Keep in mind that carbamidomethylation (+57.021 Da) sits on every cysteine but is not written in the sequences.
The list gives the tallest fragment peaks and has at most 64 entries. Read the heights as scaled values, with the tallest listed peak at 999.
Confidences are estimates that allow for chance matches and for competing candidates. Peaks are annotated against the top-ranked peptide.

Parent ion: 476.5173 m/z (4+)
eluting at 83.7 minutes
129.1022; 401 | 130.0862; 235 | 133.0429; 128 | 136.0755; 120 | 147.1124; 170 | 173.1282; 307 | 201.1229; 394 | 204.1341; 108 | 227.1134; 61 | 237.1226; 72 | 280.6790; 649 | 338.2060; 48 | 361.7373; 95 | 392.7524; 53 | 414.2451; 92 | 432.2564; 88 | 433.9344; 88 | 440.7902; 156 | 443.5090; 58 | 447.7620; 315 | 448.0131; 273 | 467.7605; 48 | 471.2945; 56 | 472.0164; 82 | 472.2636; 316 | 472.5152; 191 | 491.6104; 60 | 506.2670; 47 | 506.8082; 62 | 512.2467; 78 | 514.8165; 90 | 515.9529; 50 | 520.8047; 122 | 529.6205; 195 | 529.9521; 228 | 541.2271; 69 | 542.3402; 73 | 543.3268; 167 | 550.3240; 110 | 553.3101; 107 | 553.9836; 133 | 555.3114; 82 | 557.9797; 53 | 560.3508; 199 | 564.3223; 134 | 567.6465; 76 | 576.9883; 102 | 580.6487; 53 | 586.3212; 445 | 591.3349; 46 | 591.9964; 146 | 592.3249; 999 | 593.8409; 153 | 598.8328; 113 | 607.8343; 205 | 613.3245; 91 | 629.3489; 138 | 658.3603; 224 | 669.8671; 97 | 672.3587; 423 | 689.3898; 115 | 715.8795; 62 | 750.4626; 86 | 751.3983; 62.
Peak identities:
147.11	y1 +K
204.13	y2 +G
560.35	y5 +SRL
280.68	y5^2
689.39	y6 +E
512.25	y9^2 +CSS
447.76	y15^4
440.79	b7^2
520.80	b8^2 +C
564.32	b9^2 +S
607.83	b10^2 +S
672.36	b11^2 +E
715.88	b12^2 +S
529.62	b13^3 +R
586.32	b15^3 +LG
129.10	y1-H2O
130.09	y1-NH3
542.34	y5-H2O
543.33	y5-NH3
750.46	b6-NH3
555.31	b9-H2O^2
598.83	b10-H2O^2
201.12	a2
472.02	precursor-H2O^4
472.26	precursor-NH3^4
414.25	int SRLG
133.04	C(cam) immonium
448.01	y15^4 13C
472.52	precursor-NH3^4 13C
529.95	b13^3 13C
Rank 1: DLIRRLICSSESRLGK - 99%
Mods: only the fixed ones | Formula: C79H143N27O25S | Calculated mass: 1902.0469 Da | Error: -3.6 ppm | Cleavages seen: 10 of 15 | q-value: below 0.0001 | Source protein: non-specific serine/threonine protein kinase (LOC113507599, A0A7E5WZD4) | Precursor neutral mass: 1902.040 Da | Order not shown by the fragments: L2-I7

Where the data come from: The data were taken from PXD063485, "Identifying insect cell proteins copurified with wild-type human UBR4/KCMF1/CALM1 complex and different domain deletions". Derived from Trichoplusia ni. The sample: strain: High Five cells; material: purified recombinant human UBR4/KCMF1/CALM1 complex with copurified insect proteins; extract: HisTrap affinity and size-exclusion purification. The proteins underwent trypsin digestion. Acquisition: HCD on Orbitrap Exploris 480.